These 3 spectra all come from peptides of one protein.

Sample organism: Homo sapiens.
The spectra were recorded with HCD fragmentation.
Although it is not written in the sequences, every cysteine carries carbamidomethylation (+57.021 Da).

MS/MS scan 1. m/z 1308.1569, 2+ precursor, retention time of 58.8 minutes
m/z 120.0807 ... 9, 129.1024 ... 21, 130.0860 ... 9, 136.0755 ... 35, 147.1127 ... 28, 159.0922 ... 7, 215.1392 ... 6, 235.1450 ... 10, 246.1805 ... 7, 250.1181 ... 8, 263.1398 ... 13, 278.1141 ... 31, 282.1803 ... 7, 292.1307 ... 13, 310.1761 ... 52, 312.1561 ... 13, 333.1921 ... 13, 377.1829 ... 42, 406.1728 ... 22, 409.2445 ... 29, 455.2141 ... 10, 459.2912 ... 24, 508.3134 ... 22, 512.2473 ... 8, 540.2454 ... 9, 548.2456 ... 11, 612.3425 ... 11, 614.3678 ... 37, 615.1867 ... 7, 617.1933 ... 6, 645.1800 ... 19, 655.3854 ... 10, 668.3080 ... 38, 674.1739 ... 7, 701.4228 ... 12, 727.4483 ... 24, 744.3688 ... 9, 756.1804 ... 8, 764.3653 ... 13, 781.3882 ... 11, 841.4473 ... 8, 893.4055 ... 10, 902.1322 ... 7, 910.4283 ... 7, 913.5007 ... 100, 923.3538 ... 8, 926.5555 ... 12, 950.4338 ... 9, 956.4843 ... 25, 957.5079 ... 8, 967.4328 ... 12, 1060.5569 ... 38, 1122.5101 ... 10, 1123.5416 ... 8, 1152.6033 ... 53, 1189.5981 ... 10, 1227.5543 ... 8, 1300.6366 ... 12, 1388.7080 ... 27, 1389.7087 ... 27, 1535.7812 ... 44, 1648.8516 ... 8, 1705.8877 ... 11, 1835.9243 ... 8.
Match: VYNYQLEGIFAQEFPDLENVVK [99%]
Peak identities: 913.5007 y8; 1535.7812 y13; 377.1829 b3; 1060.5569 y9; 668.3080 b5; 136.0755 imm Y; 278.1141 internal YN; 147.1127 y1; 1389.7087 y12 13C; 1388.7080 y12; 459.2912 y4; 406.1728 internal NYQ; 129.1024 y1-H2O; 764.3653 b6-NH3; 263.1398 b2; 292.1307 internal YQ; 1300.6366 y11-NH3; 701.4228 y6; 967.4328 b8; 781.3882 b6; 1705.8877 y15; 893.4055 b7-NH3; 1189.5981 y10; 235.1450 a2; 455.2141 internal PDLE; 120.0807 imm F; 540.2454 b4; 130.0860 y1-NH3; 950.4338 b8-NH3; 1648.8516 y14; 512.2473 a4; 250.1181 internal YN-CO; 246.1805 y2; 910.4283 b7

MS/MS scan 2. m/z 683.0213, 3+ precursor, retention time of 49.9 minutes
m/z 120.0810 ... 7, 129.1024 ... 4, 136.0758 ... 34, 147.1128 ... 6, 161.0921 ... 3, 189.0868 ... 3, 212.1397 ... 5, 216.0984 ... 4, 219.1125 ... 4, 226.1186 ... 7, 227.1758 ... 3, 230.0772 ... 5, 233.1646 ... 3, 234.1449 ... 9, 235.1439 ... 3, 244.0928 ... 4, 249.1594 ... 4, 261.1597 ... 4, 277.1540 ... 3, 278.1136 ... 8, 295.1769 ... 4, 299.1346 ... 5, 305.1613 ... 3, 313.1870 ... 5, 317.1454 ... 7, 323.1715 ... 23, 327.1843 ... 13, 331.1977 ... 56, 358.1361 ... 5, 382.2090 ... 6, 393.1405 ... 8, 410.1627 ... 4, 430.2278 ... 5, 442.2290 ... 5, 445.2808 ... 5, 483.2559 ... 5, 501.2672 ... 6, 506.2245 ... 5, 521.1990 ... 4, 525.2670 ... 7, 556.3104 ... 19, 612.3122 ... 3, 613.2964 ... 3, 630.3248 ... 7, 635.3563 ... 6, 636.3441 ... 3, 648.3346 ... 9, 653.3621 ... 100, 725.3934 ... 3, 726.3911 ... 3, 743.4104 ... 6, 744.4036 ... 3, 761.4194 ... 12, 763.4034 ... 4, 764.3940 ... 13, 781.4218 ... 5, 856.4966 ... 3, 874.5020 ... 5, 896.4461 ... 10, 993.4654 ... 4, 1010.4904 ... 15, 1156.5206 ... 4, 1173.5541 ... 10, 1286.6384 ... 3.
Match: TSQLAFLLYNDQPPQPSK [99%]
Peak identities: 653.3621 y6; 331.1977 y3; 136.0758 imm Y; 323.1715 internal QPP; 556.3104 y5; 1010.4904 y9; 764.3940 y7-NH3; 327.1843 y6++; 761.4194 b7; 1173.5541 y10; 896.4461 y8; 234.1449 y2; 648.3346 b6; 278.1136 internal YN; 393.1405 internal YND; 630.3248 b6-H2O; 120.0810 imm F; 317.1454 b3; 226.1186 internal QP; 635.3563 y6-H2O; 382.2090 y7-H2O++; 501.2672 b5; 147.1128 y1; 743.4104 b7-H2O; 781.4218 y7; 483.2559 b5-H2O; 313.1870 y3-H2O; 442.2290 y4-NH3; 299.1346 b3-H2O; 230.0772 internal ND; 874.5020 b8; 430.2278 b4; 506.2245 internal LYND; 445.2808 internal LAFL; 358.1361 internal NDQ; 249.1594 internal LY-CO; 129.1024 y1-H2O; 763.4034 y7-H2O; 521.1990 internal YNDQ; 261.1597 internal FL; 993.4654 y9-NH3; 1156.5206 y10-NH3; 216.0984 internal SQ; 219.1125 internal AF; 244.0928 internal DQ; 161.0921 a2; 856.4966 b8-H2O; 277.1540 internal LY; 1286.6384 y11; 233.1646 internal FL-CO; 189.0868 b2; 227.1758 internal LL

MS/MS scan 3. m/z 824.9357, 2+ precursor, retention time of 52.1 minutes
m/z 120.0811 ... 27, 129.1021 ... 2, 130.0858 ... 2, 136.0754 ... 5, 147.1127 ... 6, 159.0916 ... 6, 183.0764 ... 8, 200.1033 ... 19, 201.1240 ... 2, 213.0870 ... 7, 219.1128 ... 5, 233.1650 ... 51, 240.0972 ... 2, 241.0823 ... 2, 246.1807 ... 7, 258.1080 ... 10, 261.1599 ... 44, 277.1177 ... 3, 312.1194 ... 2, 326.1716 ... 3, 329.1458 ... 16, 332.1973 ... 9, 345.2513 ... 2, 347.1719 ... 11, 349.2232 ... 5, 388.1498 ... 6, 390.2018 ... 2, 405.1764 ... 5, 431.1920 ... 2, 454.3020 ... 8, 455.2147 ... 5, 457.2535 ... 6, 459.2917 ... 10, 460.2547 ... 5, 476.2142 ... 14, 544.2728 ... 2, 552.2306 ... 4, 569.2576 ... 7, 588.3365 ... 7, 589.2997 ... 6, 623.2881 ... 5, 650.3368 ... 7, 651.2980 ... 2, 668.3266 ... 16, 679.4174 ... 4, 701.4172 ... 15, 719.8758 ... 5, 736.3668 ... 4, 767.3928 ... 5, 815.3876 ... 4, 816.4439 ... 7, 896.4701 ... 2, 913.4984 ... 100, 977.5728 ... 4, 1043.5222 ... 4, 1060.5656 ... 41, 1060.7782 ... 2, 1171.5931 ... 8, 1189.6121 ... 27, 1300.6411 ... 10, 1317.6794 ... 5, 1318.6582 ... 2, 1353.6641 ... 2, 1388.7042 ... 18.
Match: IFAQEFPDLENVVK [99%]
Peak identities: 913.4984 y8; 233.1650 a2; 261.1599 b2; 1060.5656 y9; 1189.6121 y10; 120.0811 imm F; 200.1033 internal AQ; 1388.7042 y12; 329.1458 internal AQE; 668.3266 internal PDLENV; 701.4172 y6; 476.2142 internal FAQE; 347.1719 internal FAQ; 459.2917 y4; 1300.6411 y11-NH3; 258.1080 internal QE; 332.1973 b3; 1171.5931 y10-H2O; 569.2576 internal PDLEN; 650.3368 y11-H2O++; 816.4439 y7; 246.1807 y2; 213.0870 internal PD; 588.3365 y5; 457.2535 y8++; 147.1127 y1; 589.2997 b5; 455.2147 internal PDLE; 460.2547 b4; 219.1128 internal FA; 1317.6794 y11; 405.1764 internal QEF; 1043.5222 b9-H2O; 736.3668 b6; 277.1177 internal EF; 326.1716 internal PDL; 130.0858 y1-NH3; 129.1021 y1-H2O; 240.0972 internal QE-H2O; 896.4701 y8-NH3; 345.2513 y3

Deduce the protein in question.
Deoxyribonuclease-2-alpha (DNASE2, O00115).

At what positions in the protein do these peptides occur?
TSQLAFLLYNDQPPQPSK (87-104), VYNYQLEGIFAQEFPDLENVVK (181-202), IFAQEFPDLENVVK (189-202).

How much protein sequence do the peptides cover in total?
11%, that is 40 of 360 residues.